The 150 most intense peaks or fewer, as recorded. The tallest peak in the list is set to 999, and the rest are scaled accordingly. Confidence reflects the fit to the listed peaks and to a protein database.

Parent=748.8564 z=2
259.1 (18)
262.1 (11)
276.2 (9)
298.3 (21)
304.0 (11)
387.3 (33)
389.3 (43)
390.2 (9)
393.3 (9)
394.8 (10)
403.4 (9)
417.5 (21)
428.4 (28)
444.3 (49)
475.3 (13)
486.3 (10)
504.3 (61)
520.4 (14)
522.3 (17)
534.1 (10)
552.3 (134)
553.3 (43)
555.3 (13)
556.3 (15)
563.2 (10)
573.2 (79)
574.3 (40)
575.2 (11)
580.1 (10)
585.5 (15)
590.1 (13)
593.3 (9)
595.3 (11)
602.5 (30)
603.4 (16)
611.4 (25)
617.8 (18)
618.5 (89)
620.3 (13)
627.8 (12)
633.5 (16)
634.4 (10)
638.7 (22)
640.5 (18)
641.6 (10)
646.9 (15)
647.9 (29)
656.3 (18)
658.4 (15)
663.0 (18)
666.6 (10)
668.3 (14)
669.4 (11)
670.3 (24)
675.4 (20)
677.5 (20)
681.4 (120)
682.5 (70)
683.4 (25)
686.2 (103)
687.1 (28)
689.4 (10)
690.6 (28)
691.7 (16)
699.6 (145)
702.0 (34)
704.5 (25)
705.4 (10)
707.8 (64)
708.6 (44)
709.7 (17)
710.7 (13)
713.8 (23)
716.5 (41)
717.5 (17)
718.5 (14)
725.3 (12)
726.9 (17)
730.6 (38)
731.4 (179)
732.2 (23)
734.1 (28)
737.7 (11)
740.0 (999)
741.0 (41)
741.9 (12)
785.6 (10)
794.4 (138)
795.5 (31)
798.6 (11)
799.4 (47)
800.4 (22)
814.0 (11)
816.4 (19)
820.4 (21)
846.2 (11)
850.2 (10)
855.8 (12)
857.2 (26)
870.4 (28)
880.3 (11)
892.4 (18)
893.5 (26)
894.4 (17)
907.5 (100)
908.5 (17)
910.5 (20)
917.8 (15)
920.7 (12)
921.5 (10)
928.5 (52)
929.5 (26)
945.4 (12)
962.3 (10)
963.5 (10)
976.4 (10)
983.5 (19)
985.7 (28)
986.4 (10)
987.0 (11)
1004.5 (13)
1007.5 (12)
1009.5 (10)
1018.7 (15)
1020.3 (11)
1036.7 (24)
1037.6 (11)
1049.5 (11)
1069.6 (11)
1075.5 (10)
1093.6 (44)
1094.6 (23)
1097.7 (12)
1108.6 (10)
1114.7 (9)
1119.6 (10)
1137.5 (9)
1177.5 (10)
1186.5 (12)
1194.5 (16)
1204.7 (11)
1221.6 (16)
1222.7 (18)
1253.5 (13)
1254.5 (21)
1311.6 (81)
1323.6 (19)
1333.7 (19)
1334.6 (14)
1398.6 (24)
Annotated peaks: 389.3 is y4; 552.3 is y5 +Y; 681.4 is y6 +E; 794.4 is y7 +L; 907.5 is y8 +L; 1036.7 is y9 +E; 1093.6 is y10 +G; 611.4 is y11++ +Q; 387.3 is b3-NH3; 444.3 is b4-NH3; 573.2 is b5-NH3; 686.2 is b6-NH3; 799.4 is b7-NH3; 928.5 is b8-NH3; 740.0 is precursor-H2O++; 390.2 is y4 13C; 553.3 is y5 13C; 574.3 is b5-NH3 13C; 682.5 is y6 13C; 687.1 is b6-NH3 13C; 795.5 is y7 13C; 800.4 is b7-NH3 13C; 908.5 is y8 13C; 929.5 is b8-NH3 13C; 1037.6 is y9 13C; 1094.6 is y10 13C
What it could be: {"QM(+15.99)QGELLEYGNAK": "99%"}
Modifications: oxidation on M2; Error: +0.4 ppm; Share of listed intensity explained: 48%; Order not shown by the fragments: Q1-M2, G10-K13

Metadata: Species listed for the study: Bathymodiolus thermophilus and Bathymodiolus azoricus. Conditions of this sample: material: gill tissue. The protease used was trypsin. Fragment tolerance: 0.5 m/z.